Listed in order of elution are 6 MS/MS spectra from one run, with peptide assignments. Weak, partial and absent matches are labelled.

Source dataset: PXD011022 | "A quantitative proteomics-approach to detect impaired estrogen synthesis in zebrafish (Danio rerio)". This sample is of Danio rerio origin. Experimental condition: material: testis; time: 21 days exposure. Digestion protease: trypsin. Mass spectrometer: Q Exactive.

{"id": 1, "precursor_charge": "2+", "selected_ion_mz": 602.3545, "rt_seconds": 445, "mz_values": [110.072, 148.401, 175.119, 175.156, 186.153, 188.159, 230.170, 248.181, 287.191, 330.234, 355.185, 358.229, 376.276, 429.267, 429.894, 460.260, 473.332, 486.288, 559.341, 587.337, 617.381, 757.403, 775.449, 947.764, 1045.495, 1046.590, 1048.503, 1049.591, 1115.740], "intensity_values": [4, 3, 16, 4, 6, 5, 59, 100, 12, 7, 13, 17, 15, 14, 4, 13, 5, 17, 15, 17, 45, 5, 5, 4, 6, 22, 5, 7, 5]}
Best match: [TMT6plex]-GAAGTP[Oxidation]GAK[TMT6plex]
Reliability: 75%
Observed mass: 1202.694 Da
Interpreted peaks: 230.170 (tag ion); 287.191 (b1); 330.234 (a2); 358.229 (b2); 376.276 (y1); 429.267 (b3); 486.288 (b4); 559.341 (a5); 587.337 (b5); 617.381 (y4); 757.403 (b7); 775.449 (y6)

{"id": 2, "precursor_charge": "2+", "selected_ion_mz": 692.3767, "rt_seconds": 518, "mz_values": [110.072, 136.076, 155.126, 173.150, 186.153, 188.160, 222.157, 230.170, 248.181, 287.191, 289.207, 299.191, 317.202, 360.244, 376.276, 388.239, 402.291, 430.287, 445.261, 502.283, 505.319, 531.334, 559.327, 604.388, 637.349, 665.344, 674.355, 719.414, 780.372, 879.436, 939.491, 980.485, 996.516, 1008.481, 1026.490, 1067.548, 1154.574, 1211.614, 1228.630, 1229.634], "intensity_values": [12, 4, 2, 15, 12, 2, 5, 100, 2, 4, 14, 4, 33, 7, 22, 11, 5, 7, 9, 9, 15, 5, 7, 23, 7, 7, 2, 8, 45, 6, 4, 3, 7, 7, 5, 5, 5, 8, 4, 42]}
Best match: [TMT6plex]-SAGGYDVEK[TMT6plex]
Reliability: 99%
Chemical formula: C55[13C]8H100N12[15N]2O20 | Mass error: -4.3 ppm | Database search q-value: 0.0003 | Observed mass: 1382.739 Da | Residues the ladder does not order: none
Interpreted peaks: 136.076 (imm. Y); 230.170 (tag ion); 289.207 (a1); 317.202 (b1); 360.244 (a2); 376.276 (y1); 388.239 (b2); 445.261 (b3); 502.283 (b4); 505.319 (y2); 604.388 (y3); 637.349 (a5); 665.344 (b5); 719.414 (y4); 780.372 (b6); 879.436 (b7); 939.491 (y6); 980.485 (a8); 996.516 (y7); 1008.481 (b8); 1067.548 (y8)

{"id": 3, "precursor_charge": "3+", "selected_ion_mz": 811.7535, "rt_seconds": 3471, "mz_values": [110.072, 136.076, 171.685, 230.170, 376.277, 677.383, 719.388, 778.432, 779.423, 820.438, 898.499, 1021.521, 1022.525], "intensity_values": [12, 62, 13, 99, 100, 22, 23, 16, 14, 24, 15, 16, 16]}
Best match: [TMT6plex]-SVNFTQDSNYLLTGGNDK[TMT6plex] via the M+2 peak
Reliability: 90%
Chemical formula: C100[13C]8H169N25[15N]2O36 | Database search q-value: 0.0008 | From protein: Serine-threonine kinase receptor-associated protein (strap, Q7ZW92) | Observed mass: 2432.239 Da (M+2 peak) | Residues the ladder does not order: S1-F4, Q6-D7, S8-L12, G14-D17
Interpreted peaks: 136.076 (imm. Y); 230.170 (tag ion); 376.277 (y1); 677.383 (b4); 719.388 (y5); 778.432 (b5); 820.438 (y6); 1021.521 (b7); 1022.525 (b7 isotope)

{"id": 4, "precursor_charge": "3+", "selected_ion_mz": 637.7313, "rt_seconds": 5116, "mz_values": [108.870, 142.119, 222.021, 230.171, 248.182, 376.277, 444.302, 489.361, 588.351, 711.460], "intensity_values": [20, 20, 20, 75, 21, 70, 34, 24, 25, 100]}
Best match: [TMT6plex]-LTPVALAQQAAQLK[TMT6plex] via the M+1 peak
Reliability: 90%
Chemical formula: C81[13C]8H154N20[15N]2O23 | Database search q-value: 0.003 | From protein: Dynactin subunit 2 (dctn2, Q7T3H1) | Observed mass: 1910.172 Da (M+1 peak) | Residues the ladder does not order: L1-T2, P3-A5, L6-Q12
Interpreted peaks: 230.171 (tag ion); 376.277 (y1); 444.302 (b2); 489.361 (y2); 711.460 (b5)

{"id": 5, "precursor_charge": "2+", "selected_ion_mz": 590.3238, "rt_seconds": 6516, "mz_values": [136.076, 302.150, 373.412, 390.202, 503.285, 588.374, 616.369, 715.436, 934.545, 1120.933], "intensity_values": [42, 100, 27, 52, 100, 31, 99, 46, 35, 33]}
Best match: [TMT6plex]-C[Carbamidomethyl]LIVYPW
Reliability: 99%
Chemical formula: C55[13C]4H87N10[15N]O12S | Mass error: -2.6 ppm | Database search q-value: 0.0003 | Observed mass: 1178.633 Da | Residues the ladder does not order: P6-W7
Interpreted peaks: 136.076 (imm. Y); 302.150 (y2); 390.202 (b1); 503.285 (b2); 588.374 (a3); 616.369 (b3); 715.436 (b4)

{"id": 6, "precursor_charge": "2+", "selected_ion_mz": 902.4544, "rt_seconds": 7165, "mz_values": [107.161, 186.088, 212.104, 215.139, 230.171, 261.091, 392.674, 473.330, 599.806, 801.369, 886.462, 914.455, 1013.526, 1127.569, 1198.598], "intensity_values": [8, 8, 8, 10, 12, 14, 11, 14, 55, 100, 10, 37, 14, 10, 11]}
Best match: [TMT6plex]-NNNNDIVNAIMELT
Reliability: 90%
Chemical formula: C72[13C]4H127N20[15N]O27S | Mass error: -5.2 ppm | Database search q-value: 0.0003 | From protein: Nascent polypeptide-associated complex subunit alpha (naca, Q8JIU7) | Observed mass: 1802.894 Da | Residues the ladder does not order: N1-D5, I10-T14
Interpreted peaks: 186.088 (NA internal); 215.139 (y2-H2O); 230.171 (tag ion); 261.091 (ME internal); 801.369 (b5); 886.462 (a6); 914.455 (b6); 1013.526 (b7); 1127.569 (b8); 1198.598 (b9)